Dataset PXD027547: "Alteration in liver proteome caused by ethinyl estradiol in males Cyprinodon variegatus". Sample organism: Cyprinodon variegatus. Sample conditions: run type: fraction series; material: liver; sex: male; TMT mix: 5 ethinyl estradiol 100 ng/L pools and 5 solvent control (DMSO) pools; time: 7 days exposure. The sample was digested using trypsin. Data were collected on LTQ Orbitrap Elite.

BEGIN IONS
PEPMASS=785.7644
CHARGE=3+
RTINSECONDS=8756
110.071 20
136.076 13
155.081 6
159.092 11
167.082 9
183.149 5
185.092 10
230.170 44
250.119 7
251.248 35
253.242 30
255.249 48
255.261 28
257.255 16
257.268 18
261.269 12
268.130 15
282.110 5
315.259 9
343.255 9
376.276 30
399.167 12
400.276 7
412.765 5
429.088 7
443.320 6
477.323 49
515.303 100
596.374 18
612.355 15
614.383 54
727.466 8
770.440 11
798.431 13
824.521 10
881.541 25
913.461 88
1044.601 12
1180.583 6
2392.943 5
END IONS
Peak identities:
y1 +K(+229.16): 376.276
y2 +T: 477.323
y3 +H: 614.383
y4 +L: 727.466
y5 +P: 824.521
y5++: 412.765
y6 +G: 881.541
y7 +Y: 1044.601
b1 +(+229.16)-I: 343.255
b2 +G: 400.276
b3 +D: 515.303
b4 +P: 612.355
b5 +W: 798.431
b6 +D: 913.461
y3-H2O: 596.374
b9-H2O: 1180.583
a1: 315.259
a5: 770.440
internal-GP: 155.081
internal-PS-H2O: 167.082
internal-PS: 185.092
internal-DPW: 399.167
imm(H): 110.071
imm(Y): 136.076
imm(W): 159.092
whole tag: 230.170
Peptide matches:
#1 (+229.16)-IGDPWDPSTLYGPLHTK(+229.16) (99%)
Modifications: a TMT 6/10/11-plex tag on the N-terminus and a TMT 6/10/11-plex tag on K17 | Molecular formula: C104[13C]8H169N23[15N]2O30 | Explained intensity: 72% | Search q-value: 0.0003 | From protein: Alpha-aminoadipic semialdehyde dehydrogenase (A0A3Q2CLA6) | Residues: 362-378 | Species: Cyprinodon variegatus